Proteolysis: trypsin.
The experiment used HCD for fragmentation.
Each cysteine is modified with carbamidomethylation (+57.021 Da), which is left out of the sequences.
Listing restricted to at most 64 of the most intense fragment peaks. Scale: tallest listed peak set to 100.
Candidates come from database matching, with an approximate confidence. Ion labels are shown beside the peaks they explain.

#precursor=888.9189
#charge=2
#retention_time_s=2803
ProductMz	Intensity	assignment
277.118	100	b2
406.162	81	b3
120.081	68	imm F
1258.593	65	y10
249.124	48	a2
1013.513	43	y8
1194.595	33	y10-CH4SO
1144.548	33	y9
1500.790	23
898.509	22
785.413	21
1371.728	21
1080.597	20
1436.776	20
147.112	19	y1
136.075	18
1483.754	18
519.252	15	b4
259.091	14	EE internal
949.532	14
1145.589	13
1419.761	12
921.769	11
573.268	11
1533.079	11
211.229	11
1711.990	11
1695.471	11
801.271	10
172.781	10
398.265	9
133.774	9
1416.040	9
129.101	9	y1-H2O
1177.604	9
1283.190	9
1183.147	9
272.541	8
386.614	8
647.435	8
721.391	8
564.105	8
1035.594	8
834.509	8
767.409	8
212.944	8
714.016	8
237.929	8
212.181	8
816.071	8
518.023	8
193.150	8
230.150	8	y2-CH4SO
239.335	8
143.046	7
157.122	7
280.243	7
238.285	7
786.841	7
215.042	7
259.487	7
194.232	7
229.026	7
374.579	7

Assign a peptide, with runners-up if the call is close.
* FEELNMDLFRSTM[+15.9949]K | almost certain, 98%

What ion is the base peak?
The ion b2 accounts for m/z 277.118: the first 2 residues (FE), charge 1+.

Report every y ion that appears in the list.
y1, y8, y9 and y10.

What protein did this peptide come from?
Endoplasmic reticulum chaperone BiP (HSPA5, P11021), residues 327 to 340.

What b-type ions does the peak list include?
b2, b3 and b4.